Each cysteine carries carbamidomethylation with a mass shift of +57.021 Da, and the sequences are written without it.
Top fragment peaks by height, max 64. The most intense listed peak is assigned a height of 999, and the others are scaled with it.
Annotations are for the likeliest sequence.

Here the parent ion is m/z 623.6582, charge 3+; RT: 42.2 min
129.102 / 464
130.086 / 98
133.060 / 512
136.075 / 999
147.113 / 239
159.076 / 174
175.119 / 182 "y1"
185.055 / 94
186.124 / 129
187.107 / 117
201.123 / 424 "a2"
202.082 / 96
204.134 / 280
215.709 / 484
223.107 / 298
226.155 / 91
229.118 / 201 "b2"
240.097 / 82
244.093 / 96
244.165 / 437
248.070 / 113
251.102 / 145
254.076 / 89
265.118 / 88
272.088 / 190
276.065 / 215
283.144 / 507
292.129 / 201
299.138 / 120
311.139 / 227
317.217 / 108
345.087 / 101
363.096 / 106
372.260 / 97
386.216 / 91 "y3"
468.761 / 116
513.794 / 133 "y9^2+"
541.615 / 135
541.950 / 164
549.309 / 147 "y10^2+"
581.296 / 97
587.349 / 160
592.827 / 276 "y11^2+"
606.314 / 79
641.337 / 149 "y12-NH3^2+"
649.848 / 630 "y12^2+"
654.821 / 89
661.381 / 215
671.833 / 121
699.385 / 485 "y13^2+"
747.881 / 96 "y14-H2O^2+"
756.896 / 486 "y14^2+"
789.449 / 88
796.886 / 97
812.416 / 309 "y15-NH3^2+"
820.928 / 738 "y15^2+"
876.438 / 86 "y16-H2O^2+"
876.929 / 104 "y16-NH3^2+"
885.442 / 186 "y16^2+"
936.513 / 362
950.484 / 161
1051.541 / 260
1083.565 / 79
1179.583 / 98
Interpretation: VEQDVNSAGLSVNR(+14.02)PNR (prob. 0.80)

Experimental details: The peptides come from proteins digested with trypsin. The instrument was Q Exactive HF-X, and the fragmentation method was HCD.